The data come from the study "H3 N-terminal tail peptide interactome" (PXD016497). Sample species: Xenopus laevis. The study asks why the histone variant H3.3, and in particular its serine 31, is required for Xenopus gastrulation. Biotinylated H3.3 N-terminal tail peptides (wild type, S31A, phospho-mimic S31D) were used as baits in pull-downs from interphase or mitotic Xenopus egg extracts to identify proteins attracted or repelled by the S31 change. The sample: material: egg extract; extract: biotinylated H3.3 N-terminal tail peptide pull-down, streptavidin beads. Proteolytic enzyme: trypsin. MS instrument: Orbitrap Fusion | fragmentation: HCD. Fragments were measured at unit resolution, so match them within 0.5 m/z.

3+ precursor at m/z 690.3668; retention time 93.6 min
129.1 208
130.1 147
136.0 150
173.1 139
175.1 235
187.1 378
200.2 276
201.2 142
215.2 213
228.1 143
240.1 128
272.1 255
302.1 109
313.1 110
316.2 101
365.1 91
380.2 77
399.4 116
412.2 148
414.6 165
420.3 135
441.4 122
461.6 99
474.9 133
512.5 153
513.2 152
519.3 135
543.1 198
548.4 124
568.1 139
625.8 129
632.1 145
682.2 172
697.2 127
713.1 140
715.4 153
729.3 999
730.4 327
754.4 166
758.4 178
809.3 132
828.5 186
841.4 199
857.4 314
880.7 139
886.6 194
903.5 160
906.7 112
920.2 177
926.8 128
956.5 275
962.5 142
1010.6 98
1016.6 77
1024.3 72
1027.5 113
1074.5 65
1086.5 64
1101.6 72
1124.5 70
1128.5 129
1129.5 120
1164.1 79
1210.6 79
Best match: TLAGAVSDLLTAVQPSSGEPR (prob. 99%)
Molecular formula: C88H149N25O32
Precursor error: -0.7 ppm
Explained intensity: 36%
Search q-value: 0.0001
Residues the ladder does not order: T1-L2, A3-D8, P15-E19
Assignments:
| m/z | ion |
|---|---|
| 175.1 | y1 |
| 272.1 | y2 |
| 729.3 | y7 |
| 365.1 | y7(2+) |
| 857.4 | y8 |
| 956.5 | y9 |
| 1027.5 | y10 |
| 1128.5 | y11 |
| 215.2 | b2 |
| 715.4 | b8 |
| 548.4 | b12-H2O(2+) |
| 187.1 | a2 |
| 828.5 | b9 or y16(2+) |
| 730.4 | y7 isotope |